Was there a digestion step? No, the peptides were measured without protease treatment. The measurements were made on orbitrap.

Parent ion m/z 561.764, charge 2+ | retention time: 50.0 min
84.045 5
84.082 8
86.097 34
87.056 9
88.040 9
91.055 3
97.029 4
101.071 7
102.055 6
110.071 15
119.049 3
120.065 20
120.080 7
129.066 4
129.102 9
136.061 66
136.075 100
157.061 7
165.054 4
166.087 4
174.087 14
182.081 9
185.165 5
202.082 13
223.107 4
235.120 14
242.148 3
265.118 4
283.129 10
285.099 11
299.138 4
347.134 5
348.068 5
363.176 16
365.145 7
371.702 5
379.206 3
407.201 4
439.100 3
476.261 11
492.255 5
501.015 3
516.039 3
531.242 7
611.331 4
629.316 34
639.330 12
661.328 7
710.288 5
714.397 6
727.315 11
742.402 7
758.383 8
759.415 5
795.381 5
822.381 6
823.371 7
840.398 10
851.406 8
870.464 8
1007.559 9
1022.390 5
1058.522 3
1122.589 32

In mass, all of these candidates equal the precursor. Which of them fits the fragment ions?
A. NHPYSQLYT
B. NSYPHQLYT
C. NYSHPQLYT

Answer: B
A count of matched b and y ions gives 4 for A, 8 for B and 6 for C.

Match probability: 99%
Fragment matches: 84.045 immonium Q-NH3, 86.097 immonium L/I, 87.056 a1, 101.071 immonium Q, 102.055 y1-H2O, 110.071 immonium H, 120.065 y1, 136.075 immonium Y, 174.087 a2, 202.082 b2, 235.120 int PH, 242.148 int QL, 265.118 y2-H2O, 283.129 y2, 347.134 b3-H2O, 363.176 int PHQ, 365.145 b3, 379.206 int HQL, 476.261 int PHQL, 661.328 y5, 710.288 b6-NH3, 727.315 b6, 758.383 y6, 823.371 b7-NH3, 840.398 b7